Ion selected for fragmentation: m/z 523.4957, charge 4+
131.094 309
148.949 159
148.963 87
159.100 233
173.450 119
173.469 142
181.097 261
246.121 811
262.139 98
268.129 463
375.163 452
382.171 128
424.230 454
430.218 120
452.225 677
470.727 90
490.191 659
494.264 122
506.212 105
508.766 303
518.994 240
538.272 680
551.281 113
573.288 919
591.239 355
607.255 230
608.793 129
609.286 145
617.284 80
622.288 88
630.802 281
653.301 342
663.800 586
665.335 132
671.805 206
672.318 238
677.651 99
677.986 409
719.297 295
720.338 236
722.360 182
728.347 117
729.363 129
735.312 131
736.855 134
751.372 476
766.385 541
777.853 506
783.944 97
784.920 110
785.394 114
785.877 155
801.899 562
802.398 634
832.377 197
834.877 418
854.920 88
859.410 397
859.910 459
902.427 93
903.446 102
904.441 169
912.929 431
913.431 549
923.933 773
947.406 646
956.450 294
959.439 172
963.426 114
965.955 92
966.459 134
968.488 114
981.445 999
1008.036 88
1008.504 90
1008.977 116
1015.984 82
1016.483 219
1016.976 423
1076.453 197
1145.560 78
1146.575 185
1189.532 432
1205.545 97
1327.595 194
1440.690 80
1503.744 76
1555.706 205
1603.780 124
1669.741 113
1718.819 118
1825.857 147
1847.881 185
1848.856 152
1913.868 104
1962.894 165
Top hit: YSRNDLHLEDIQTDEDK - 99%
Chemical formula: C87H135N25O35; Theoretical neutral mass: 2089.9552 Da; Precursor error: -0.7 ppm; Explained intensity: 72%; Bonds covered: 16 of 16; Precursor neutral mass: 2089.954 Da; Residues whose order the peaks leave open: none
Peaks accounted for: 262.14 y2 +DK, 506.21 y4 +DE, 607.26 y5 +T, 735.31 y6 +Q, 963.43 y8 +DI, 1205.55 y10 +LE, 131.09 z1 +K, 246.12 z2 +D, 375.16 z3 +E, 490.19 z4 +D, 591.24 z5 +T, 719.30 z6 +Q, 832.38 z7 +I, 947.41 z8 +D, 1076.45 z9 +E, 1189.53 z10 +L, 663.80 z11++ +H, 720.34 z12++ +L, 777.85 z13++ +D, 834.88 z14++ +N, 912.93 z15++ +R, 956.45 z16++ +S, 181.10 c1 +Y, 268.13 c2 +S, 424.23 c3 +R, 538.27 c4 +N, 653.30 c5 +D, 766.39 c6 +L, 903.45 c7 +H, 452.23 c7++, 508.77 c8++ +L, 1145.56 c9 +E, 573.29 c9++, 630.80 c10++ +D, 751.37 c12++ +IQ, 801.90 c13++ +T, 859.41 c14++ +D, 923.93 c15++ +E, 981.45 c16++ +D, 1327.60 z11+H, 1440.69 z12+H, 1555.71 z13+H, 1825.86 z15+H, 802.40 c13++ 13C, 859.91 c14++ 13C, 913.43 z15++ 13C

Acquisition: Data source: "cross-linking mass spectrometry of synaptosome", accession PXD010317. Taxon: Mus musculus. Sample details: run type: fraction series; strain: C57BL/6; material: hippocampus; extract: synaptosome fraction; treatment: DSSO cross-linking; fraction: SCX fraction 19. Enzymatic digestion was performed using trypsin. Run on LTQ Orbitrap Elite, fragmented with ETD.